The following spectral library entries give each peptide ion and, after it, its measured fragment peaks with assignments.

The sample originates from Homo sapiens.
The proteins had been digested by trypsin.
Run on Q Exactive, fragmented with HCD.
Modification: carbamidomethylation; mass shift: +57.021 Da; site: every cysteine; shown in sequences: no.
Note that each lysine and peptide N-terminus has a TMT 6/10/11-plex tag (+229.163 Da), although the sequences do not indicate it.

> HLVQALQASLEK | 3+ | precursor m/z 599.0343
120.081	6	?
136.076	5	?
155.081	4	?
157.134	4	internal AL-CO
158.092	2	?
172.108	5	internal QA-CO
173.129	6	?
173.150	3	?
175.119	7	?
176.160	3	?
182.092	2	?
183.076	4	?
185.128	2	internal AL
188.160	3	?
200.103	7	internal QA
228.134	3	internal VQ
230.170	51	whole tag
240.660	3	b2++
242.150	6	internal LQ
248.181	27	?
252.097	3	?
269.125	4	?
276.197	11	?
290.195	8	b3++
293.184	3	?
298.708	9	?
304.161	3	?
313.187	4	internal QAL
329.239	3	?
339.234	5	a1+
340.226	13	?
353.722	4	?
354.224	100	b4++
367.229	39	b1+
375.273	2	?
376.276	52	y1+
381.229	2	b5-NH3++
389.742	51	b5++
433.298	2	?
446.284	3	b6++
452.319	5	a2+
454.797	3	?
459.241	2	?
480.313	44	b2+
487.308	9	y2-H2O+
505.319	51	y2+
535.316	5	?
551.389	4	a3+
579.382	58	b3+
596.410	3	?
618.403	17	y3+
635.327	2	?
679.446	3	a4+
705.435	35	y4+
707.440	32	b4+
750.483	6	a5+
758.461	4	y5-H2O+
776.472	24	y5+
778.478	40	b5+
863.566	3	a6+
886.521	3	y6-H2O+
887.504	8	y6-NH3+
891.563	16	b6+
904.534	8	y6+
Match probability: 99%

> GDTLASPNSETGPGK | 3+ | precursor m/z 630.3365
136.075	4	?
157.134	6	internal LA-CO
167.081	7	internal SP-H2O
173.149	4	?
175.119	17	?
176.159	6	?
184.108	7	internal PN-CO
185.092	5	internal SP
185.128	5	internal LA
199.071	5	internal DT-H2O
212.103	27	internal PN
213.086	6	?
217.082	4	internal DT
230.170	80	whole tag
248.180	80	?
254.112	4	?
265.175	4	?
265.678	54	y3++
266.492	4	?
281.124	7	internal SPN-H2O
294.188	4	y4++
299.134	20	internal SPN
351.065	4	?
364.776	4	?
376.276	44	y1+
402.218	24	b2+
410.167	4	?
433.297	71	y2+
475.268	4	a3+
484.252	4	?
485.252	5	b3-H2O+
485.687	4	?
503.265	33	b3+
520.241	15	?
530.349	100	y3+
547.575	4	?
586.368	4	?
587.371	87	y4+
588.362	16	?
598.339	41	b4-H2O+
616.350	75	b4+
659.398	13	?
676.416	7	?
687.386	90	b5+
688.425	35	y5+
746.423	21	a6+
756.408	39	b6-H2O+
773.418	5	?
774.419	86	b6+
817.463	6	y6+
846.983	4	?
852.952	5	?
904.495	5	y7+
957.521	5	a8+
985.516	7	b8+
988.498	5	?
1003.958	5	?
1016.781	4	?
1032.028	5	?
1075.542	7	?
1342.016	5	?
1479.015	6	?
1497.724	6	?
1689.485	5	?
Match probability: 99%

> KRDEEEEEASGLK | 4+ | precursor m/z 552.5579
136.076	9	?
143.118	8	?
158.092	7	?
175.119	32	?
188.160	3	?
230.170	50	whole tag
239.095	3	?
248.181	100	?
359.213	6	?
363.554	3	?
365.240	3	?
376.276	76	y1+
415.899	11	b6+++
416.235	11	b6+++ isotope
421.268	3	b3-NH3++
429.783	9	b3++
433.299	8	?
448.278	5	?
449.582	15	?
458.914	24	b7+++
471.314	3	?
473.329	3	?
487.271	3	?
489.359	16	y2+
492.597	9	?
497.766	13	?
501.928	16	b8+++
510.277	3	?
525.605	5	b9+++
525.942	6	b9+++ isotope
546.381	32	y3+
550.313	3	b5-NH3++
558.826	9	b5++
562.787	6	?
589.994	5	?
599.330	3	?
600.834	3	?
609.350	12	?
614.833	3	b6-NH3++
619.363	6	?
623.347	19	b6++
633.415	21	y4+
634.815	6	?
653.346	22	?
673.870	9	?
679.355	7	b7-NH3++
683.023	4	?
683.361	12	?
687.867	24	b7++
704.454	5	y5+
718.369	3	?
738.391	15	?
746.461	5	?
749.890	10	?
750.391	10	?
750.890	15	?
752.388	24	b8++
760.397	6	?
773.910	9	?
787.909	9	b9++
900.950	3	?
901.455	6	?
947.539	13	?
1346.652	3	?
Match probability: 99%

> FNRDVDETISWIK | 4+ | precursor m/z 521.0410
132.081	13	?
159.092	62	imm. W
167.055	3	?
170.060	6	?
187.087	10	?
230.170	16	whole tag
246.124	8	internal SW-CO
248.181	3	?
255.149	2	?
272.176	2	?
274.119	6	internal SW
299.062	9	?
301.059	9	?
329.710	2	y3-NH3++
331.254	3	?
333.201	4	?
345.716	3	?
346.975	2	?
359.249	2	y1-NH3+
361.027	2	?
375.273	3	?
376.276	100	y1+
381.709	18	b4++
417.034	2	?
439.756	4	?
452.764	5	?
479.750	2	b6-H2O++
488.255	2	?
488.358	2	?
488.756	58	b6++
489.360	55	y2+
539.280	9	?
552.780	2	?
553.278	26	b7++
581.294	3	?
581.787	12	?
589.804	22	?
594.796	17	b8-H2O++
603.307	3	?
603.802	29	b8++
624.332	2	?
646.346	8	?
660.342	5	b9++
675.438	9	y3+
681.860	2	?
689.861	5	?
694.854	20	b10-H2O++
703.860	7	b10++
745.381	6	b4-NH3+
762.410	1	b4+
762.470	7	y4+
819.381	2	?
844.450	2	b5-NH3+
959.487	4	b6-NH3+
976.508	7	b6+
1088.523	2	b7-NH3+
1105.552	4	b7+
1162.571	4	?
1178.604	2	a8+
1188.586	2	b8-H2O+
1189.575	4	b8-NH3+
1206.597	6	b8+
1378.724	2	?
1388.701	3	b10-H2O+
Match probability: 99%